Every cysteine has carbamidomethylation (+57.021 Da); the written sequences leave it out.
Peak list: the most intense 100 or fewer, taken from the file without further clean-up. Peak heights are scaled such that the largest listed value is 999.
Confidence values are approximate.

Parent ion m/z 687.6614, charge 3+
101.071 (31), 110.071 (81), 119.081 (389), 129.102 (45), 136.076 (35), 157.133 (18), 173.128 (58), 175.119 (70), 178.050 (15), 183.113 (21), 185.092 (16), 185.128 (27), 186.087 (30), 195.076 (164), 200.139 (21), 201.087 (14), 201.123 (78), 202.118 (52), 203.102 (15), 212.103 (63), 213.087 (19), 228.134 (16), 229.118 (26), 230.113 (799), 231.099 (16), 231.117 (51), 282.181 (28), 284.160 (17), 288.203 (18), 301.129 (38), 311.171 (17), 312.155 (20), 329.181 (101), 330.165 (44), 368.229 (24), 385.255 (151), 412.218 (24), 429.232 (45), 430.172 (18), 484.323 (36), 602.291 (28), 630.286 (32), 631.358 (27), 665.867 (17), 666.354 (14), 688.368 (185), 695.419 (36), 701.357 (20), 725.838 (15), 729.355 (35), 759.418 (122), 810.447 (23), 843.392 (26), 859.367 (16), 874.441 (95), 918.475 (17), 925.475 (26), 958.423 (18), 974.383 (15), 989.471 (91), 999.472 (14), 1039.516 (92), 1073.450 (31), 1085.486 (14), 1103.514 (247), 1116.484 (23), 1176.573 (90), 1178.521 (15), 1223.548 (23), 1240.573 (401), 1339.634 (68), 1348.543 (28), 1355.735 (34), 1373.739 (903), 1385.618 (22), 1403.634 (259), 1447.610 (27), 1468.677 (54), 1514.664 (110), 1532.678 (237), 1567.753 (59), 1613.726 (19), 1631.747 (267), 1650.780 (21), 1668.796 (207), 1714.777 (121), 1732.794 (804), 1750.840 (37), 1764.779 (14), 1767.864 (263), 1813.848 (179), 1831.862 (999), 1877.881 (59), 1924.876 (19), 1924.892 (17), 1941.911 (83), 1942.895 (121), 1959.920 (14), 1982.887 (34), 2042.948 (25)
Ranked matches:
  TQVTVEYHNDNGAM(ox)VPLR with an M+1 precursor [strong]
PTMs: oxidation on M14
Cleavages seen: 8 of 17
Measured neutral mass: 2059.962 Da (M+1 peak)
Order taken from the database: T1-Q2, T4-N11, G12-A13
Peaks accounted for: imm Q 101.071, imm H 110.071, imm Y 136.076, y(1) 175.119, a(2) 202.118, b(2)-H2O 212.103, b(2)-NH3 213.087, b(2) 230.113, b(2) 13C 231.117, y(2) 288.203, b(3)-H2O 311.171, b(3)-NH3 312.155, b(3) 329.181, internal-TVE 330.165, y(3)-NH3 368.229, y(3) 385.255, b(4)-H2O 412.218, internal-VTVE 429.232, internal-EYH 430.172, y(4) 484.323, y(5) 631.358, y(7)-CH4SO 695.419, y(7) 759.418, y(12)-NH3 1385.618, y(13)-NH3 1514.664, y(14)-NH3 1613.726, y(15)-NH3 1714.777, y(16)-NH3 1813.848, y(17)-NH3 1941.911

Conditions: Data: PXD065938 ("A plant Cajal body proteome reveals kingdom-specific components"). The sample is from Nicotiana benthamiana. Sample conditions: material: leaf nuclear fractions and isolated Cajal bodies; extract: fluorescence-activated sorted nuclei and particles, crosslink reversed; method: label-free, Orbitrap Exploris 480, top20 HCD; pooled peak list. Digestion protease: trypsin. Multiply charged fragments may be listed at their singly charged m/z, since the data were charge-deconvoluted.